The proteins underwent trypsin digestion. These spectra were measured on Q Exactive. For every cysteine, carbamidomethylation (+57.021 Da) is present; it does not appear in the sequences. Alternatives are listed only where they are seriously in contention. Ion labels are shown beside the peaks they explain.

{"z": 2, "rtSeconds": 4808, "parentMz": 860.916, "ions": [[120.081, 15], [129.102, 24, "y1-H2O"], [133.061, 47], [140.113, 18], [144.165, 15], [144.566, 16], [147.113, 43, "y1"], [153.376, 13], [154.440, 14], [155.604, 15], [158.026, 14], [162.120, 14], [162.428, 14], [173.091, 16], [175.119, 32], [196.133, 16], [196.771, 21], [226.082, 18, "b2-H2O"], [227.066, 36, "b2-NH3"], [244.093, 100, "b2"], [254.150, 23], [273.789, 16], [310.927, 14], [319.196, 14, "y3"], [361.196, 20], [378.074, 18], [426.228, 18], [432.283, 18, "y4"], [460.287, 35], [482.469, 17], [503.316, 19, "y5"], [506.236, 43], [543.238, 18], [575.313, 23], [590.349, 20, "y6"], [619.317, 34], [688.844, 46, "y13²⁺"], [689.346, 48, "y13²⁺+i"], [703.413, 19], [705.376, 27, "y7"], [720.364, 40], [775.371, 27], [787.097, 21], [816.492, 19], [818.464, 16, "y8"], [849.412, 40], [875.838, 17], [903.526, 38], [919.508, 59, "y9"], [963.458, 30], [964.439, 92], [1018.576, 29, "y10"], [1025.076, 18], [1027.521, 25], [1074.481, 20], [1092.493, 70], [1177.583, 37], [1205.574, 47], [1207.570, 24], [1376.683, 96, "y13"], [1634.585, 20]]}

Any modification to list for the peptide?
No.

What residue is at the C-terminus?
Lysine, K.

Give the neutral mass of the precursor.
Applying (m/z − 1.00728) × 2 yields 1719.817 Da.

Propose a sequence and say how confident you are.
DQTDDQVTIDSALATK
Assignment confidence: 0.99

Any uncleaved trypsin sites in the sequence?
None.